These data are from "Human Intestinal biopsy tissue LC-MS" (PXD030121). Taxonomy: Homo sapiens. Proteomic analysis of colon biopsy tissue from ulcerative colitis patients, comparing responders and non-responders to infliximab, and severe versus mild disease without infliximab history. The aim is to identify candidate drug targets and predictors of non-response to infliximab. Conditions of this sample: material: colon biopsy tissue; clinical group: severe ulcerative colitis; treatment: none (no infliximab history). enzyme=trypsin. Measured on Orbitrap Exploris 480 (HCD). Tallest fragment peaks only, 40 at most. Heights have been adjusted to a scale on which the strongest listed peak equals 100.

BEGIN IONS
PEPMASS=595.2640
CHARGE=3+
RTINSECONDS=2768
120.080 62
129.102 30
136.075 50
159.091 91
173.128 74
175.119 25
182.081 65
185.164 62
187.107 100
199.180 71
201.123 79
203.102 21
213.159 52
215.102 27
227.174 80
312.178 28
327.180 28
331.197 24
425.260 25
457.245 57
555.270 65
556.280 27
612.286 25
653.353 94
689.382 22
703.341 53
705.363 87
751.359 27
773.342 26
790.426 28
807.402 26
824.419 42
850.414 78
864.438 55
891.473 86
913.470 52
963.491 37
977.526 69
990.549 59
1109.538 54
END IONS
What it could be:
  VDWC[+57.0215]NPGMGNPMIHR - confident, 99%
Mods: carbamidomethylation on C4; Calculated mass: 1782.7753 Da; Error: -2.8 ppm; Explained intensity: 29%; Source protein: Ankyrin repeat domain-containing protein 17 (ANKRD17, O75179); Location: 2472-2486; Observed mass: 1782.770 Da; Stretches of unproven order: V1-D2, W3-C4, P6-M8, G9-N10, P11-M12
Fragment matches: 159.091 imm W; 175.119 y1; 187.107 a2; 215.102 b2; 312.178 y2; 327.180 y5²⁺; 425.260 y3; 555.270 y10²⁺; 612.286 y11²⁺; 653.353 y5; 824.419 y7; 1109.538 y10